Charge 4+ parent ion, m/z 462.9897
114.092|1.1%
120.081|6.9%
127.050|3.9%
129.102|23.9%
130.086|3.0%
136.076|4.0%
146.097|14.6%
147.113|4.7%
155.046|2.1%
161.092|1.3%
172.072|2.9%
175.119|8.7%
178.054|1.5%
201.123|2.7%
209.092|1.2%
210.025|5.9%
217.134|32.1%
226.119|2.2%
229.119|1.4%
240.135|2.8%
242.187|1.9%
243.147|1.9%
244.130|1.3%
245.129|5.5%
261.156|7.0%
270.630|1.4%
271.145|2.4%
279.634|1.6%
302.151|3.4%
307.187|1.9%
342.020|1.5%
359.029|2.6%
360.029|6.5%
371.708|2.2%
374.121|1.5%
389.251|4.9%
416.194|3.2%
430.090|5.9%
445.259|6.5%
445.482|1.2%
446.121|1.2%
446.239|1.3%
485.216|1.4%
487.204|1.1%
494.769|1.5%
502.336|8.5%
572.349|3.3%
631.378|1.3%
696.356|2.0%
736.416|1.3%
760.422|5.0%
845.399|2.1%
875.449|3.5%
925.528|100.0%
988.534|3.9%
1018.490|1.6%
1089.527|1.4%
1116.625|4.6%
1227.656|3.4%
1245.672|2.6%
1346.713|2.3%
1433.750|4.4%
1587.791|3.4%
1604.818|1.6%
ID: [+26.0157]-AFGNSTEKLDEELKNK, fairly confident, 85%
Theoretical neutral mass: 1847.9265 Da | Precursor error: +1.7 ppm | Share of listed intensity explained: 43% | Cleavages seen: 14 of 15 | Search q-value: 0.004 | Neutral mass: 1847.930 Da
Annotation: 217.13: a2, 129.10: y1-18, 502.34: y4, 261.16: y2, 120.08: imm. F, 245.13: b2, 760.42: y6, 389.25: y3, 147.11: y1, 1116.63: y9, 1433.75: y12, 988.53: y8, 875.45: y7, 302.15: b3, 1227.66: y10-18, 1587.79: y14-17, 416.19: b4, 130.09: y1-17, 1245.67: y10, 1346.71: y11, 371.71: y6-18^2, 243.15: y2-18, 307.19: y5-18^2, 1604.82: y14, 374.12: DEE internal, 494.77: y8^2, 1089.53: b10, 485.22: b5-18, 631.38: y5, 244.13: y2-17, 487.20: LDEE internal

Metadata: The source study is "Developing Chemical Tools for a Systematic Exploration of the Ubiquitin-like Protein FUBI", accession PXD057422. Sample source (organism): Homo sapiens. The sample: strain: HEK293T; material: cell lysate pulldown; extract: neutravidin affinity pulldown. The protein sample was treated with trypsin for digestion. Note that the instrument was Orbitrap Exploris 480. Fragments with a clear isotope pattern were recalculated as singly charged ions.